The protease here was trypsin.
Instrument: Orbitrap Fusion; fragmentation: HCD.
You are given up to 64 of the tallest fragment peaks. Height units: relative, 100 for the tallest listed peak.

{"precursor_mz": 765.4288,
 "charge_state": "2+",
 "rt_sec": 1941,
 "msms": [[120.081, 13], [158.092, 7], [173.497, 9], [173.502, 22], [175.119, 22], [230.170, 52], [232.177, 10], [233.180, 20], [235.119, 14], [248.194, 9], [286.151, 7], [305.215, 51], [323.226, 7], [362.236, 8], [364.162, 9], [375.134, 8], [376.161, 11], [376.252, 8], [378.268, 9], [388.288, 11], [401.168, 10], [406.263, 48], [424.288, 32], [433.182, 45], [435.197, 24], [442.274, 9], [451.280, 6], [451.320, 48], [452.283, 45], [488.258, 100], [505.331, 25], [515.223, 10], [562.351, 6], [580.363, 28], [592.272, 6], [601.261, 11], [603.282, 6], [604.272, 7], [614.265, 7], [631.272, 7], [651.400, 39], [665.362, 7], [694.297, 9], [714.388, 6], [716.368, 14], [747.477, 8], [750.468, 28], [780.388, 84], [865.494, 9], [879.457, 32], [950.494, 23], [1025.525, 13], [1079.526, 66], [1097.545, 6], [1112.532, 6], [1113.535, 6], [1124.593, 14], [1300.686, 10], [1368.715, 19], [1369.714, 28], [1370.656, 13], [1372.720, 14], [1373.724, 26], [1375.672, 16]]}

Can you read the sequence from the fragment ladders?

The 2+ precursor at m/z 765.4288 corresponds to a neutral mass of 1528.843 Da.

The y series goes from the C-terminus, and its starting value is water plus a proton (19.018):
y1 451.320: +432.302 = K(+304.21)
y2 580.363: +129.043 = E
y3 651.400: +71.037 = A
y4 750.468: +99.068 = V
y5 865.494: +115.026 = D
y6 1025.525: +160.031 = C(+57.02)
y7 1124.593: +99.068 = V
From the last y ion to the whole peptide (MH+): 405.26 = T with the terminal +304.21

The b series goes from the N-terminus, and its starting value is a proton (1.007):
b1 406.263: +405.256 = T with the terminal +304.21
b2 505.331: +99.068 = V
b3 665.362: +160.031 = C(+57.02)
b4 780.388: +115.026 = D
b5 879.457: +99.069 = V
b6 950.494: +71.037 = A
Subtracting water and the last b ion from MH+: 561.35 = a gap consistent with E + K(+304.21)

The peptide comes out as (tmtpro)-TVC(cam)DVAEK(tmtpro), calculated mass 1528.842 Da.

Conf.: 0.99
Identified fragments: cleaved tag 305.215, internal VC(cam)D 375.134, a1 378.268, b1 406.263, y1 451.320, b2 505.331, y2-H2O 562.351, y2 580.363, y3 651.400, b3 665.362, y4 750.468, b4 780.388, y5 865.494, b5 879.457, b6 950.494, y6 1025.525, y7 1124.593